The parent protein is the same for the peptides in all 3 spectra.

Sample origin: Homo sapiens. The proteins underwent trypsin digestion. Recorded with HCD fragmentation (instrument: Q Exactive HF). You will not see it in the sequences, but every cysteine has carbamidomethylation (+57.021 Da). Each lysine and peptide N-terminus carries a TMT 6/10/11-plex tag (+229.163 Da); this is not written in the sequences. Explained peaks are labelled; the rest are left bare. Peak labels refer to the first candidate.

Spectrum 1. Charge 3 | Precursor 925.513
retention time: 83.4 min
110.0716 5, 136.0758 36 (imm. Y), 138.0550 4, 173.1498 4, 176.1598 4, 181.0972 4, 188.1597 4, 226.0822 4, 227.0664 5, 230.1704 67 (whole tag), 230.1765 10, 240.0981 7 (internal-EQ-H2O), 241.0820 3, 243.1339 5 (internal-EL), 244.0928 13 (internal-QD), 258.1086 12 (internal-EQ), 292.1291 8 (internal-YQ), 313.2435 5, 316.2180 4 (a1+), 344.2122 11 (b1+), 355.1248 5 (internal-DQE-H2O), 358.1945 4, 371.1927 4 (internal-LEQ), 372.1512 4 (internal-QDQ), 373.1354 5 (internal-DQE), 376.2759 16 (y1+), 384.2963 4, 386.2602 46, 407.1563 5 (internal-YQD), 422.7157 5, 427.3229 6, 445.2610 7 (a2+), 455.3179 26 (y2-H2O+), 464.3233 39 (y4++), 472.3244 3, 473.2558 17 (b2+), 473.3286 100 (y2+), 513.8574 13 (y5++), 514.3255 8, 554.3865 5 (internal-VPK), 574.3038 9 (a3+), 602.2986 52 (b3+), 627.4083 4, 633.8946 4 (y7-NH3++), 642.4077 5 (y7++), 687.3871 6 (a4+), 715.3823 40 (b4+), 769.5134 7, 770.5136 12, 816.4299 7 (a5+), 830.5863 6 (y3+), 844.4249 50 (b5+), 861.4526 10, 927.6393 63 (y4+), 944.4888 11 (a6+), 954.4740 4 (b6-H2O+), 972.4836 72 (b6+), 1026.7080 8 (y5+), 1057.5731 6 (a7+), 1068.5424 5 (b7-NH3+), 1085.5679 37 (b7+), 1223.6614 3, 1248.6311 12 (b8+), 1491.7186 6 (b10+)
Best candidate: NEELEQLYQDQEVPKPK (high, 99%)

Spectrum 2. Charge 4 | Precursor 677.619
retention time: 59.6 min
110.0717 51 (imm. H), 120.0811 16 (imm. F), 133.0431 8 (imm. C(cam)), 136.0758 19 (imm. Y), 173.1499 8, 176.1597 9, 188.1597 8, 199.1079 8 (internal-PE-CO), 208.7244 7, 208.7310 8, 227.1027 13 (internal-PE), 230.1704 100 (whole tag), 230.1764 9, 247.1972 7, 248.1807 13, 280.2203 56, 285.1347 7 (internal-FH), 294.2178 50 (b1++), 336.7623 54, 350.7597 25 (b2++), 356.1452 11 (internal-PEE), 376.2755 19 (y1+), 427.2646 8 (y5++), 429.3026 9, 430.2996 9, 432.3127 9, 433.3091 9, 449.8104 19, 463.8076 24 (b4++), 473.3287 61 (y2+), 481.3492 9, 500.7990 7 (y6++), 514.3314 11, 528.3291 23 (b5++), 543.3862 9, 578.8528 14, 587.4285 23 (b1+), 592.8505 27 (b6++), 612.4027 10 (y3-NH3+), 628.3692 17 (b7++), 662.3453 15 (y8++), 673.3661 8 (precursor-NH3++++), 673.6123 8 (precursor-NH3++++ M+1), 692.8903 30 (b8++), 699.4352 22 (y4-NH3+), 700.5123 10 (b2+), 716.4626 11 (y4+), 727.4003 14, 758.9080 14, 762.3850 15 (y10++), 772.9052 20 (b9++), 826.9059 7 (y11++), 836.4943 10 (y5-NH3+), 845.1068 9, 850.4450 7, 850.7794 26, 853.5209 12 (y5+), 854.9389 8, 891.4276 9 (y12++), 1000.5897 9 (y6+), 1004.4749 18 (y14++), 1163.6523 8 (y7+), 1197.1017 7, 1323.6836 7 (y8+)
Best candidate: KLPEEEAECYFHSRPK (high, 99%)

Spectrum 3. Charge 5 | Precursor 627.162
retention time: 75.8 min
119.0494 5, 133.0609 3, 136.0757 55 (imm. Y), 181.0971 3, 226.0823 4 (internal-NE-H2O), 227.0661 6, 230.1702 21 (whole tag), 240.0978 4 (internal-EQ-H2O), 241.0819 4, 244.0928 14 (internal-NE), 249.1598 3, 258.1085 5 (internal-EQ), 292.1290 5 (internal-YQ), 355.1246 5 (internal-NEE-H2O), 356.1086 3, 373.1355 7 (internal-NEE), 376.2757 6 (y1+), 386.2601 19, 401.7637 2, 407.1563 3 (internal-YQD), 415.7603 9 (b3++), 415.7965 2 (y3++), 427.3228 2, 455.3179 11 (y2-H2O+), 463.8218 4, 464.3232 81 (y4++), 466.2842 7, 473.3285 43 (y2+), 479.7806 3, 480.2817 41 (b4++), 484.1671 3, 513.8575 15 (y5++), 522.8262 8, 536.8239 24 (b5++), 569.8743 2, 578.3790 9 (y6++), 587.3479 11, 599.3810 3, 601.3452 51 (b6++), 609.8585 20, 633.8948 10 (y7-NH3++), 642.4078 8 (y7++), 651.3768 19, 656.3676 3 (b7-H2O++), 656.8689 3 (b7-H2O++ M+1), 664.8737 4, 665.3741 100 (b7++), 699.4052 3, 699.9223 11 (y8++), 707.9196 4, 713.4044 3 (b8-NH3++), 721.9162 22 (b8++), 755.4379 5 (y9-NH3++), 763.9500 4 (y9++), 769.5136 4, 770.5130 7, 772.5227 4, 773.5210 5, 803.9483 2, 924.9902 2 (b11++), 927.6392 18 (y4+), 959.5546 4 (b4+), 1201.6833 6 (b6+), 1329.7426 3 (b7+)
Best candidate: KNEELEQLYQDQEVPKPK (high, 99%)

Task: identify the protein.
Pyridoxine-5'-phosphate oxidase (PNPO, Q9NVS9).

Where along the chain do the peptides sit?
KLPEEEAECYFHSRPK (148-163), KNEELEQLYQDQEVPKPK (187-204), NEELEQLYQDQEVPKPK (188-204).

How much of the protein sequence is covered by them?
34 of 261 residues, which is 13%.